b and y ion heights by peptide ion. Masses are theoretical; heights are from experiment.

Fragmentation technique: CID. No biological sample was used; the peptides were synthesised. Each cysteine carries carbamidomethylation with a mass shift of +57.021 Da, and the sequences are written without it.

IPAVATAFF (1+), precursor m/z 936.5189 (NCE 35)
313.155		5.00 (y_2+)
381.250		4.00 (b_4+)
384.192		3.00 (y_3+)
452.287		12.00 (b_5+)
485.239		2.00 (y_4+)
553.334		7.00 (b_6+)
556.277		3.00 (y_5+)
624.372		50.98 (b_7+)
655.345		6.00 (y_6+)
726.382		6.00 (y_7+)
771.440		100.00 (b_8+)
823.435		7.00 (y_8+)

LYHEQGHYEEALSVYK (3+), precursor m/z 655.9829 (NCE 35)
272.132		4.55 (b_4++)
277.155		2.27 (b_2+)
310.176		6.82 (y_2+)
414.214		11.36 (b_3+)
433.201		11.36 (b_7++)
496.277		9.09 (y_4+)
514.733		15.91 (b_8++)
543.256		9.09 (b_4+)
551.277		6.82 (y_9++)
579.254		13.64 (b_9++)
609.361		9.09 (y_5+)
619.806		6.82 (y_10++)
643.775		25.00 (b_10++)
648.317		9.09 (y_11++)
671.315		4.55 (b_5+)
679.294		20.46 (b_11++)
680.398		15.91 (y_6+)
712.346		9.09 (y_12++)
728.336		2.27 (b_6+)
735.836		9.09 (b_12++)
776.868		31.83 (y_13++)
779.352		9.09 (b_13++)
809.440		25.00 (y_7+)
828.886		4.55 (b_14++)
845.397		100.00 (y_14++)
865.395		11.36 (b_7+)
910.418		6.82 (b_15++)
926.929		4.55 (y_15++)
938.483		22.72 (y_8+)
1101.546		15.91 (y_9+)

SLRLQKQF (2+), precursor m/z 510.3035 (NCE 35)
166.086		3.00 (y_1+)
201.123		1.00 (b_2+)
275.653		31.01 (y_4++)
294.145		10.00 (y_2+)
357.224		8.00 (b_3+)
363.735		6.00 (b_6++)
410.245		12.00 (y_6++)
422.240		11.00 (y_3+)
427.764		100.00 (b_7++)
470.309		5.00 (b_4+)
550.298		1.00 (y_4+)
598.367		24.00 (b_5+)
663.382		2.00 (y_5+)
726.462		87.01 (b_6+)
819.484		3.00 (y_6+)
854.521		2.00 (b_7+)

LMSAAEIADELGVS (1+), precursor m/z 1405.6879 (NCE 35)
603.281		1.00 (b_6+)
716.365		3.00 (b_7+)
787.402		3.00 (b_8+)
803.415		1.00 (y_8+)
902.429		5.00 (b_9+)
1031.471		13.00 (b_10+)
1074.531		2.00 (y_11+)
1144.555		18.99 (b_11+)
1201.577		15.00 (b_12+)
1300.645		100.00 (b_13+)

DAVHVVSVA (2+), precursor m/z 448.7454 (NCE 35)
187.071		17.72 (b_2+)
189.123		7.59 (y_2+)
261.637		3.80 (b_5++)
276.155		21.52 (y_3+)
286.140		1.27 (b_3+)
354.687		2.53 (b_7++)
355.713		1.27 (y_7++)
391.232		13.93 (y_8++)
404.222		100.00 (b_8++)
423.199		1.27 (b_4+)
522.267		5.06 (b_5+)
611.351		3.80 (y_6+)
621.336		55.71 (b_6+)
708.367		30.37 (b_7+)
710.420		6.33 (y_7+)
807.436		37.96 (b_8+)

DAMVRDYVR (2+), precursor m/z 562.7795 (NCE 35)
175.119		5.00 (y_1+)
318.112		2.00 (b_3+)
437.251		26.00 (y_3+)
469.747		3.00 (y_7++)
505.266		100.00 (y_8++)
552.278		4.00 (y_4+)
573.281		5.00 (b_5+)
688.308		25.00 (b_6+)
851.372		3.00 (b_7+)
950.440		10.00 (b_8+)

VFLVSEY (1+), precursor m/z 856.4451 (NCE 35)
247.144		5.00 (b_2+)
311.124		2.00 (y_2+)
360.228		26.00 (b_3+)
398.156		5.00 (y_3+)
459.297		32.01 (b_4+)
497.224		13.00 (y_4+)
546.329		13.00 (b_5+)
610.308		15.00 (y_5+)
675.371		100.00 (b_6+)
757.377		1.00 (y_6+)

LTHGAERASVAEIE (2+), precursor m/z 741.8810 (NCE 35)
261.145		3.00 (y_2+)
352.198		2.00 (b_3+)
390.187		1.00 (y_3+)
461.224		3.00 (y_4+)
462.238		3.00 (b_9++)
480.257		2.00 (b_5+)
502.256		2.00 (y_9++)
511.773		2.00 (b_10++)
547.291		8.00 (b_11++)
560.293		2.00 (y_5+)
609.299		3.00 (b_6+)
611.812		100.00 (b_12++)
634.815		37.01 (y_12++)
647.325		3.00 (y_6+)
668.354		58.01 (b_13++)
685.339		4.00 (y_13++)
718.362		2.00 (y_7+)
765.400		2.00 (b_7+)
836.437		3.00 (b_8+)
874.463		2.00 (y_8+)
923.469		3.00 (b_9+)
1003.505		3.00 (y_9+)
1022.538		15.00 (b_10+)
1074.543		2.00 (y_10+)
1093.575		9.00 (b_11+)
1131.564		8.00 (y_11+)
1222.617		9.00 (b_12+)

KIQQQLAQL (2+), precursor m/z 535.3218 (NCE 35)
242.186		12.00 (b_2+)
260.160		14.00 (y_2+)
313.685		4.00 (b_5++)
331.198		7.00 (y_3+)
370.245		20.00 (b_3+)
405.745		58.98 (b_7++)
444.282		6.00 (y_4+)
469.775		100.00 (b_8++)
498.303		8.00 (b_4+)
572.340		3.00 (y_5+)
626.362		10.00 (b_5+)
700.399		5.00 (y_6+)
739.446		26.00 (b_6+)
810.483		40.99 (b_7+)
828.457		3.00 (y_7+)
938.542		5.00 (b_8+)
941.541		3.00 (y_8+)